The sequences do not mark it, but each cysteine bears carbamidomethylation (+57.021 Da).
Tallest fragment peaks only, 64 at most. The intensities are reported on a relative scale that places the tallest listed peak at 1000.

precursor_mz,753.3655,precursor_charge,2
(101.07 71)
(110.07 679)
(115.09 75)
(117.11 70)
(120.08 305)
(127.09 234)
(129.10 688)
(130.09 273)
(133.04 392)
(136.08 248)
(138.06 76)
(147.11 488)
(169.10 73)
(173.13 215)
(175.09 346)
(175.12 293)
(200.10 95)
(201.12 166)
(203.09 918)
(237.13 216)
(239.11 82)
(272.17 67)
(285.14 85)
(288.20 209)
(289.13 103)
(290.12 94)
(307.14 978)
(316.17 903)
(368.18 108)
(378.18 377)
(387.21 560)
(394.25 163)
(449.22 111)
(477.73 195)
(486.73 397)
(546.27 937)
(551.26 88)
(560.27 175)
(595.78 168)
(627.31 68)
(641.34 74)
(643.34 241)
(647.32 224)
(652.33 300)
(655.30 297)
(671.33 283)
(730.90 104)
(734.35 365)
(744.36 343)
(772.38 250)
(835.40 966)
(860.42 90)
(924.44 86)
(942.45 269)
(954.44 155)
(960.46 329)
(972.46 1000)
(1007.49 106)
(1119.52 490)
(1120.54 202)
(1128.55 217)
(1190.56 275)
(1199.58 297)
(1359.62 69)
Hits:
1. AMLAFHTSTPAACK (very strong, 99%)
Modifications: only the fixed ones; Formula: C65H104N18O19S2; Monoisotopic mass: 1504.7167 Da; Mass error: -0.1 ppm; Explained intensity: 82%; Species: Homo sapiens
Assignments: H immonium = 110.07, F immonium = 120.08, y1-H2O+ = 129.10, y1-NH3+ = 130.09, C(cam) immonium = 133.04, y1+ = 147.11, int PA = 169.10, a2+ = 175.09, b2+ = 203.09, int HT = 239.11, int FH = 285.14, y2-H2O+ = 289.13, y2-NH3+ = 290.12, y2+ = 307.14, b3+ = 316.17, y3+ = 378.18, b4+ = 387.21, y4+ = 449.22, y9-H2O++ = 477.73, y9++ = 486.73, y5+ = 546.27, y10-H2O++ = 551.26, y10++ = 560.27, y11++ = 595.78, a6+ = 643.34, y6+ = 647.32, y12++ = 652.33, b6+ = 671.33, y7+ = 734.35, parent-H2O++ = 744.36, b7+ = 772.38, y8+ = 835.40, b9-H2O+ = 942.45, y9-H2O+ = 954.44, b9+ = 960.46, y9+ = 972.46, y10+ = 1119.52, b11+ = 1128.55, y11+ = 1190.56, b12+ = 1199.58, b13+ = 1359.62

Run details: Biological source: Homo sapiens. The proteins underwent trypsin digestion. The peptide ions were fragmented by HCD.